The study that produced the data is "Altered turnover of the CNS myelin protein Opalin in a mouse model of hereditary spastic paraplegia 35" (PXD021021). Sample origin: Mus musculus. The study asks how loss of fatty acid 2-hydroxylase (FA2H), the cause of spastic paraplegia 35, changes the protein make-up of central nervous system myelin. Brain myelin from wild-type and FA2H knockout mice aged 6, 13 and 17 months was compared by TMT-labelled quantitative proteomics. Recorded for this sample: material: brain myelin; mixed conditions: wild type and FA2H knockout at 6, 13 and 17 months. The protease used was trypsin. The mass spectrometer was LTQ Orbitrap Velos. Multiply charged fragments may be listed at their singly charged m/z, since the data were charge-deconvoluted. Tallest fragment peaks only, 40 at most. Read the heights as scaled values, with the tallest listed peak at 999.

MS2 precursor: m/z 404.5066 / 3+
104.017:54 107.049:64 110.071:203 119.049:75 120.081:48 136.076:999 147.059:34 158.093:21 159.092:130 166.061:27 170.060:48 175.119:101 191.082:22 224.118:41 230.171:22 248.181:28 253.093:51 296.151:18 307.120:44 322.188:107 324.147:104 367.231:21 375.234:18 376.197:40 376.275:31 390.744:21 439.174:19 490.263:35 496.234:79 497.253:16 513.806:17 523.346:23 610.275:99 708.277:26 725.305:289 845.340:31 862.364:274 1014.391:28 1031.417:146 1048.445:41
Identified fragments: 110.071: H immonium; 120.081: F immonium; 136.076: Y immonium; 158.093: y1-NH3+; 159.092: W immonium; 175.119: y1+; 253.093: int. HD; 296.151: int. WH-CO; 322.188: y2+; 324.147: int. WH; 439.174: int. WHD; 496.234: y3+; 610.275: y4+; 708.277: y5-NH3+; 725.305: y5+; 845.340: y6-NH3+; 862.364: y6+; 1031.417: y7-NH3+; 1048.445: y7+
Interpretation: YWHDNC[+71.0371]FR
Match probability: 99%
Error: +0.1 ppm; Intensity explained: 80%; Protein match: Four and a half LIM domains protein 1 (Fhl1, P97447); Position in protein: 60-67; Taxon: Mus musculus; Observed mass: 1210.498 Da